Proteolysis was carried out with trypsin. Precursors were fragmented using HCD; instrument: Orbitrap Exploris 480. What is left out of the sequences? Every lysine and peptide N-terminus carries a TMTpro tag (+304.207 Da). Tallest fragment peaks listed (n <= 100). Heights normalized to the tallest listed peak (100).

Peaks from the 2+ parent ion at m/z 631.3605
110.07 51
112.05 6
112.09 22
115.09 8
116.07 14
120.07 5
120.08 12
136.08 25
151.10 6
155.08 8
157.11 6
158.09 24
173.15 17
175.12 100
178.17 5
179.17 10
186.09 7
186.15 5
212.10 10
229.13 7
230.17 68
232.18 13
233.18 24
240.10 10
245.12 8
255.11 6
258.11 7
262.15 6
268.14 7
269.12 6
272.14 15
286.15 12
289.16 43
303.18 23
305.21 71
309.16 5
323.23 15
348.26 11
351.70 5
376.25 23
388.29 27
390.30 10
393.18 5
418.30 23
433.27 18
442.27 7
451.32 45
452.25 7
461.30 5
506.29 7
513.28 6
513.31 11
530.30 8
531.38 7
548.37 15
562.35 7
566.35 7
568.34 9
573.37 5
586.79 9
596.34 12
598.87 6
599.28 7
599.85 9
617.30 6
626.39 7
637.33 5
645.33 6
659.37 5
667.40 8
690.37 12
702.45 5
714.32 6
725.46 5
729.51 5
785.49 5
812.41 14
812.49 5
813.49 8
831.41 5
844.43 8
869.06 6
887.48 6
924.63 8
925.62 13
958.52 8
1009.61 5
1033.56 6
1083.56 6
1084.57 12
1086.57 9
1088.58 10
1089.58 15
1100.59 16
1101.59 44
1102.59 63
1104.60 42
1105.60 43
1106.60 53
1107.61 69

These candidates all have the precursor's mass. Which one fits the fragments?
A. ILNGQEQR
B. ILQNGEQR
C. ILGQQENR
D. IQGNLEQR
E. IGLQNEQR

ILNGQEQR, labeled A.

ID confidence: confident, 98%
Fragment assignments:
112.09	imm R-NH3
157.11	y1-H2O
158.09	y1-NH3
175.12	y1
286.15	y2-NH3
303.18	y2
305.21	tag ion
309.16	y5^2
390.30	a1
418.30	b1
531.38	b2
617.30	y5
702.45	b4
714.32	y6-NH3
844.43	y7